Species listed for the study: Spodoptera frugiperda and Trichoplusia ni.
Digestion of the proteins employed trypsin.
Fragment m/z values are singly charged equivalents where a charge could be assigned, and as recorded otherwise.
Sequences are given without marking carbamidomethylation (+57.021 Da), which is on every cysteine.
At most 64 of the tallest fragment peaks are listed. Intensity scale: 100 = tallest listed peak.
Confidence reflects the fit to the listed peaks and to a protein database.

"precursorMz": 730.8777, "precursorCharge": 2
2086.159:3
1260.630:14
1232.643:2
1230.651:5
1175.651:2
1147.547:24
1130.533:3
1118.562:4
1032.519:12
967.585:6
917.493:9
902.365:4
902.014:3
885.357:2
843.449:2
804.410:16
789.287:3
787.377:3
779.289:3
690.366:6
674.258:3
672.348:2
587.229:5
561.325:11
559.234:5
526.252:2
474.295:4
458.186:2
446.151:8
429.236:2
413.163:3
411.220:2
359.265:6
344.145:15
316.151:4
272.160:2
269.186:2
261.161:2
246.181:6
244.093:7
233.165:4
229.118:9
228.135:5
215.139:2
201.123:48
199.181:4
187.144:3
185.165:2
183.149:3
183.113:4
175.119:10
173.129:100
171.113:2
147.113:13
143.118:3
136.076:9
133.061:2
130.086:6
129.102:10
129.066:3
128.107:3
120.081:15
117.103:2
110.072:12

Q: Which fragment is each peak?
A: 147.113 [y1+ +K]; 246.181 [y2+ +V]; 359.265 [y3+ +I]; 474.295 [y4+ +D]; 561.325 [y5+ +S]; 690.366 [y6+ +E]; 804.410 [y7+ +N]; 917.493 [y8+ +L]; 1032.519 [y9+ +D]; 1147.547 [y10+ +D]; 1260.630 [y11+ +I]; 201.123 [b2+ +SI]; 429.236 [b4+ +ID]; 129.102 [y1-H2O+]; 130.086 [y1-NH3+]; 787.377 [y7-NH3+]; 183.113 [b2-H2O+]; 411.220 [b4-H2O+]; 526.252 [b5-H2O+]; 173.129 [a2+]; 228.135 [int LN]; 229.118 [int ID]; 244.093 [int NE]; 316.151 [int SDI]; 344.145 [int IDD]; 446.151 [int NESD]; 458.186 [int DDLN]

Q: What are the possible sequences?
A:
  SIIDDLNESDIVK 99%